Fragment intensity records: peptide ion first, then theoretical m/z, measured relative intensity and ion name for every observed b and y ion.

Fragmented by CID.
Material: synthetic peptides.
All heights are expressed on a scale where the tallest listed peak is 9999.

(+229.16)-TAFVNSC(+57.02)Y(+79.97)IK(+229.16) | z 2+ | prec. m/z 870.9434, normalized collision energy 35
<peaks>
[331.218, 2600] [b1]
[376.276, 9999] [y1]
[402.255, 4899] [b2]
[489.360, 2099] [y2]
[490.230, 400] [y5^2]
[547.251, 100] [y6^2]
[549.323, 8998] [b3]
[648.392, 8197] [b4]
[670.320, 500] [y8^2]
[705.838, 300] [y9^2]
[732.389, 1500] [y3]
[762.435, 6498] [b5]
[849.467, 4899] [b6]
[892.420, 1100] [y4]
[979.452, 6298] [y5]
[1009.497, 1400] [b7]
[1093.495, 8500] [y6]
[1192.563, 4599] [y7]
[1252.527, 1700] [b8]
[1339.632, 4399] [y8]
[1365.611, 5497] [b9]
[1410.669, 2400] [y9]
</peaks>

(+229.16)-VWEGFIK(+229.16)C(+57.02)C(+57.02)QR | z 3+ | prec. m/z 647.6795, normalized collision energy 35
<peaks>
[303.178, 185] [y2]
[329.239, 2221] [b1]
[463.208, 370] [y3]
[490.752, 555] [y5^2]
[515.318, 1482] [b2]
[547.294, 741] [y6^2]
[620.828, 1666] [y7^2]
[623.239, 1111] [y4]
[649.339, 370] [y8^2]
[659.900, 3518] [b7^2]
[701.382, 1482] [b4]
[713.860, 1482] [y9^2]
[739.915, 3147] [b8^2]
[806.900, 9999] [y10^2]
[819.930, 1666] [b9^2]
[848.450, 2037] [b5]
[883.960, 2964] [b10^2]
[961.534, 555] [b6]
[980.497, 555] [y5]
[1093.581, 185] [y6]
[1297.671, 185] [y8]
</peaks>

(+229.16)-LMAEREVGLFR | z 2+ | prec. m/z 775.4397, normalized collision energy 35
<peaks>
[322.187, 444] [y2]
[343.254, 3554] [b1]
[415.741, 444] [b5^2]
[435.271, 333] [y3]
[438.756, 889] [y7^2]
[474.295, 1999] [b2]
[480.263, 333] [b6^2]
[492.293, 1222] [y4]
[503.277, 111] [y8^2]
[529.797, 555] [b7^2]
[538.796, 778] [y9^2]
[545.332, 1666] [b3]
[558.308, 444] [b8^2]
[591.361, 7446] [y5]
[604.316, 1111] [y10^2]
[614.850, 1444] [b9^2]
[674.374, 9999] [b4]
[688.384, 5556] [b10^2]
[720.404, 3554] [y6]
[830.476, 1888] [b5]
[876.505, 5112] [y7]
[959.518, 5112] [b6]
[1005.548, 444] [y8]
[1058.587, 889] [b7]
[1076.585, 666] [y9]
[1115.608, 333] [b8]
[1207.625, 778] [y10]
[1228.692, 1222] [b9]
[1375.760, 7333] [b10]
</peaks>

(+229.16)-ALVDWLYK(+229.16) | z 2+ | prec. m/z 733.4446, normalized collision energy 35
<peaks>
[301.207, 1300] [b1]
[376.276, 1400] [y1]
[414.291, 2300] [b2]
[513.360, 1899] [b3]
[539.339, 2900] [y2]
[628.387, 9999] [b4]
[652.423, 1600] [y3]
[814.466, 1500] [b5]
[838.502, 8998] [y4]
[927.550, 1999] [b6]
[953.529, 2900] [y5]
[1052.598, 1700] [y6]
[1090.613, 900] [b7]
[1165.682, 1200] [y7]
</peaks>

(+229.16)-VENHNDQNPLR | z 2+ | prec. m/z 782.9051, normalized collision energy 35
<peaks>
[329.239, 900] [b1]
[385.256, 800] [y3]
[412.217, 100] [b5^2]
[458.281, 1700] [b2]
[469.730, 200] [b6^2]
[497.247, 100] [y8^2]
[499.299, 400] [y4]
[533.759, 300] [b7^2]
[572.324, 1200] [b3]
[590.781, 1200] [b8^2]
[618.789, 200] [y10^2]
[627.357, 9999] [y5]
[639.307, 1000] [b9^2]
[695.849, 400] [b10^2]
[709.383, 1000] [b4]
[742.384, 700] [y6]
[823.426, 600] [b5]
[856.427, 1100] [y7]
[938.453, 9501] [b6]
[993.486, 1200] [y8]
[1066.511, 600] [b7]
[1107.529, 1800] [y9]
[1180.554, 1600] [b8]
[1236.572, 1500] [y10]
[1390.691, 800] [b10]
</peaks>

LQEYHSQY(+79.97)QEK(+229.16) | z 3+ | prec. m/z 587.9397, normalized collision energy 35
<peaks>
[188.642, 200] [y1^2]
[242.150, 1700] [b2]
[317.192, 700] [y3^2]
[336.161, 100] [b5^2]
[371.193, 800] [b3]
[376.276, 9198] [y1]
[379.677, 200] [b6^2]
[438.707, 1000] [y4^2]
[443.706, 400] [b7^2]
[502.736, 2400] [y5^2]
[505.318, 6298] [y2]
[534.256, 2199] [b4]
[546.252, 3501] [y6^2]
[565.221, 6801] [b8^2]
[614.782, 700] [y7^2]
[629.250, 3999] [b9^2]
[633.377, 2900] [y3]
[671.315, 1300] [b5]
[693.772, 4199] [b10^2]
[696.313, 1800] [y8^2]
[758.347, 600] [b6]
[760.835, 9999] [y9^2]
[824.864, 300] [y10^2]
[876.407, 500] [y4]
[886.405, 1200] [b7]
[1004.465, 100] [y5]
[1091.497, 100] [y6]
[1129.435, 800] [b8]
</peaks>

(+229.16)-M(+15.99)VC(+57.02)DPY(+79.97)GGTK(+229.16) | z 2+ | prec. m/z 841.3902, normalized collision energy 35
<peaks>
[376.276, 500] [y1]
[377.206, 500] [b1]
[476.274, 400] [b2]
[477.323, 200] [y2]
[534.345, 100] [y3]
[591.366, 400] [y4]
[636.305, 600] [b3]
[751.332, 7997] [b4]
[834.396, 200] [y5]
[931.449, 9999] [y6]
[1046.476, 700] [y7]
[1091.414, 100] [b6]
[1205.457, 100] [b8]
[1206.506, 300] [y8]
[1305.575, 400] [y9]
[1306.505, 300] [b9]
</peaks>

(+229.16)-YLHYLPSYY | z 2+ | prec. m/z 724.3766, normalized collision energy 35
<peaks>
[345.145, 900] [y2]
[403.724, 500] [b4^2]
[432.177, 100] [y3]
[460.266, 1400] [b5^2]
[506.318, 200] [b2]
[508.792, 400] [b6^2]
[529.229, 5400] [y4]
[552.308, 700] [b7^2]
[633.840, 800] [b8^2]
[642.313, 800] [y5]
[643.377, 1000] [b3]
[805.377, 200] [y6]
[806.440, 1700] [b4]
[919.524, 9999] [b5]
[1103.609, 100] [b7]
</peaks>